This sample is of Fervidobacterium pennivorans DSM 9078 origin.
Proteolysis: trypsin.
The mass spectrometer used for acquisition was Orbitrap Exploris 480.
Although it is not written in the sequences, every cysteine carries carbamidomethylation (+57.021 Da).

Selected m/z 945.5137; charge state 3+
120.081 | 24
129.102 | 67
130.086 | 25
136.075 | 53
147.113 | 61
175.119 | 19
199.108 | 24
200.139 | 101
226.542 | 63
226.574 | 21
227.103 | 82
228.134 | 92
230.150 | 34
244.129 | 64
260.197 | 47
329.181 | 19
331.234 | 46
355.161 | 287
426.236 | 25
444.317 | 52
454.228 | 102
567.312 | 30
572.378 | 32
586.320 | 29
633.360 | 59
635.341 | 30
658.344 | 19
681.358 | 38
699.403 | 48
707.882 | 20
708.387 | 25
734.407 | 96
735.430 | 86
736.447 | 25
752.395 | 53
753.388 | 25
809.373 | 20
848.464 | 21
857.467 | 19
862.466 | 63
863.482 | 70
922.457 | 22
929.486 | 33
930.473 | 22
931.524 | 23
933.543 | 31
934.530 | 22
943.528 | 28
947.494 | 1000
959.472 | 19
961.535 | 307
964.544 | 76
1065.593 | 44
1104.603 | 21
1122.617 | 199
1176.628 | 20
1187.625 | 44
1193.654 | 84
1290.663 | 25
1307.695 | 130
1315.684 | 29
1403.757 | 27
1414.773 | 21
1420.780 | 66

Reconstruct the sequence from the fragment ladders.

The precursor sits at m/z 945.5137 with charge 3+, so the neutral mass is 2833.519 Da.

y-ion ladder, read starting at the C-terminus, from H2O plus a proton (19.018):
y1 147.113: +128.095 = K
y2 260.197: +113.084 = L/I
y3 331.234: +71.037 = A
y4 444.317: +113.083 = L/I
y5 572.378: +128.061 = Q
y? 964.544: +392.166 = a stretch that the mass alone does not identify
y? 1065.593: +101.049 = T
y? 1122.617: +57.024 = G
y? 1193.654: +71.037 = A
y? 1307.695: +114.041 = N
y? 1420.780: +113.085 = L/I
From the end of the y ladder to the whole peptide (MH+): 1413.75 = a stretch that the mass alone does not identify

b ions, from the N-terminus, starting at a proton (1.007):
b2 228.134: +227.127 = possibly A + R, or L/I + N, or Q + V (order not shown)
b3 329.181: +101.047 = T
b5 586.320: +257.139 = possibly E + K, or R + T (order not shown)
b6 699.403: +113.083 = L/I
b7 862.466: +163.063 = Y
b8 961.535: +99.069 = V
b10 1187.625: +226.090 = possibly E + P (order not shown)
b11 1315.684: +128.059 = Q

Between the cleavages of b 1315.684 and y 1420.780, by the precursor mass: 99.07 = V

That gives {227.127}T{257.139}LYV{226.090}QVLNAGT{392.166}QLALK; these steps do not settle the rest. Leu and Ile weigh the same, so both are written L.

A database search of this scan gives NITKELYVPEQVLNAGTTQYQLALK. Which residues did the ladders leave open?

227.127: NI, 227.127 by calculation
257.139: KE, 257.138 by calculation
226.090: PE, 226.095 by calculation
392.166: TQY, 392.170 by calculation
Its calculated mass is 2833.523 Da, and the precursor gives 2833.519.

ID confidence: confident
Fragment annotation: 129.102 (y1-H2O), 130.086 (y1-NH3), 136.075 (imm Y), 147.113 (y1), 199.108 (int(PE-CO)), 200.139 (a2), 227.103 (int(PE)), 228.134 (b2), 230.150 (int(TK)), 260.197 (y2), 329.181 (b3), 331.234 (y3), 355.161 (int(PEQ)), 444.317 (y4), 454.228 (int(VPEQ)), 567.312 (int(PEQVL)), 572.378 (y5), 586.320 (b5), 658.344 (b11++), 681.358 (int(PEQVLN)), 699.403 (b6), 707.882 (b12++), 708.387 (b12++ iso1), 862.466 (b7), 933.543 (a8), 943.528 (b8-H2O), 961.535 (b8), 964.544 (y8), 1065.593 (y9), 1104.603 (y10-H2O), 1122.617 (y10), 1176.628 (y11-NH3), 1187.625 (b10), 1193.654 (y11), 1290.663 (y12-NH3), 1307.695 (y12), 1315.684 (b11), 1403.757 (y13-NH3), 1420.780 (y13)